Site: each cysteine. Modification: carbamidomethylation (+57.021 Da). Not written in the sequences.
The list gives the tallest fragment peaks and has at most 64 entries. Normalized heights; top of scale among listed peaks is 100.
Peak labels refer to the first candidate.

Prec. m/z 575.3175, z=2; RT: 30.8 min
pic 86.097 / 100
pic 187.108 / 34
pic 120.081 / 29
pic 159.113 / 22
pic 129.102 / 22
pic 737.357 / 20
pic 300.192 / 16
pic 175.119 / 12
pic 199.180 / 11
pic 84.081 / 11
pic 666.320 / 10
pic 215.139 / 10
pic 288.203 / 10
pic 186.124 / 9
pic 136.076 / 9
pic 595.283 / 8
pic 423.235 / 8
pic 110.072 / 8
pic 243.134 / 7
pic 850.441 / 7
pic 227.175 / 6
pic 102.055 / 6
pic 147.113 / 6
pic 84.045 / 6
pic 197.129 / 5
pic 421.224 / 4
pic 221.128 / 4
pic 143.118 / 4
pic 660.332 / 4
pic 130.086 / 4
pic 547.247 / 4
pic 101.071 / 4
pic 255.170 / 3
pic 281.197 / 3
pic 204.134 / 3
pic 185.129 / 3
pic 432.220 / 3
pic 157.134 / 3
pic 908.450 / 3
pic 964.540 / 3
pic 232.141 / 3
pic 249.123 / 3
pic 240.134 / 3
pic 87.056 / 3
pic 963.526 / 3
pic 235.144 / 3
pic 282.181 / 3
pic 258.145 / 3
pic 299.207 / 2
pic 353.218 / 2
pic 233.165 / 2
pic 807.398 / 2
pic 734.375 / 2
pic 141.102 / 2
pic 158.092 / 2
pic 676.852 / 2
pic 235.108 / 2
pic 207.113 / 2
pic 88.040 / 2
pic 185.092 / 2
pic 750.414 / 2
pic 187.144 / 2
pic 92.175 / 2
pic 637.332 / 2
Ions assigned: 175.119 [y1 +R], 423.235 [y3 +TF], 595.283 [y5 +GD], 666.320 [y6 +A], 737.357 [y7 +A], 850.441 [y8 +L], 963.526 [y9 +I], 187.108 [b2 +SV], 300.192 [b3 +I], 158.092 [y1-NH3], 282.181 [b3-H2O], 159.113 [a2], 157.134 [int LA-CO], 185.129 [int LA], 199.180 [int IL-CO], 221.128 [int TF-CO], 227.175 [int IL], 249.123 [int TF], 86.097 [imm(L/I)], 88.040 [imm(D)], 120.081 [imm(F)]
Possible identities: {"SVILAAGDTFR": 0.99}
Mods: none
Matched intensity: 61%
Backbone bonds with an ion: 7 of 10
Protein: Signal recognition particle receptor FtsY (ftsY, B6ENV0)
Precursor neutral mass: 1148.620 Da
Stretches of unproven order: S1-V2, G7-D8, T9-F10

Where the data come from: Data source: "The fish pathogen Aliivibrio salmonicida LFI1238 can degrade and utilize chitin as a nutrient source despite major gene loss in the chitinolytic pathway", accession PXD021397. Sample from Aliivibrio salmonicida LFI1238. Experimental condition: strain: LFI1238; medium: minimal medium with 1% beta-chitin as sole carbon source; time: mid-exponential phase. Proteolytic enzyme: trypsin. Measured on Q Exactive (HCD).